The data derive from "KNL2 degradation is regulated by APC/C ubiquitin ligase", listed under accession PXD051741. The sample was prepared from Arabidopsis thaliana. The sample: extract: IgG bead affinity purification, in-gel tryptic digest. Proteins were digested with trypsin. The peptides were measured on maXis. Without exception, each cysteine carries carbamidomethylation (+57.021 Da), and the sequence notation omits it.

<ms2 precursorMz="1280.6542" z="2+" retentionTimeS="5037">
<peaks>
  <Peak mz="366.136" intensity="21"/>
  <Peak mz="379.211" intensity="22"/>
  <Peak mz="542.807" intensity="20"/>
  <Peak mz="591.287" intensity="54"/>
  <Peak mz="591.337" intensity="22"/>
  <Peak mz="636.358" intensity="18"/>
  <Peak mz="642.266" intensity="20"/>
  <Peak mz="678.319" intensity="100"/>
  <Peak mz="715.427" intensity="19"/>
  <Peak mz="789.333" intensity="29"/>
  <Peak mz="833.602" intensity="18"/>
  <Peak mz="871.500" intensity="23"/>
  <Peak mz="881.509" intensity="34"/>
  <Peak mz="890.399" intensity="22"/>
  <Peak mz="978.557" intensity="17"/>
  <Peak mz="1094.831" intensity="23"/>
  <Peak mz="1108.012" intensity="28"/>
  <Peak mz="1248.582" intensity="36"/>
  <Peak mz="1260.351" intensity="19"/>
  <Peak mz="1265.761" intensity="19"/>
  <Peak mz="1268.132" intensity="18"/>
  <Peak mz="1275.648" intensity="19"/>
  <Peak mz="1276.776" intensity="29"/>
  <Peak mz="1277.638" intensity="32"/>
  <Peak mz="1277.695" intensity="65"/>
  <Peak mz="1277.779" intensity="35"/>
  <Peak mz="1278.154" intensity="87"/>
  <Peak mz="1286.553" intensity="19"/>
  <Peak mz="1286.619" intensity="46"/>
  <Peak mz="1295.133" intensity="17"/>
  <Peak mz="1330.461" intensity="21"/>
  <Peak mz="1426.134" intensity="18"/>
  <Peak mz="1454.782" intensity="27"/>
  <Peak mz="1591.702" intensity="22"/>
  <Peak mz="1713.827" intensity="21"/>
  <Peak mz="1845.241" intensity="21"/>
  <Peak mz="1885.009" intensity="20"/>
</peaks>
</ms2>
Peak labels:
mz,ion
379.211,y3
591.287,y5
678.319,y6
881.509,b9
1248.582,y12
1454.782,b15
Best match: LDILVNAAAGNFLAAAEDLSPN[+0.9840]GFR
Confidence: 0.45
Alternative assignments: IDILVNAAAGNFLAAAEDLSPN[+0.9840]GFR (confidence 0.45)
I/L variants: identical fragment masses.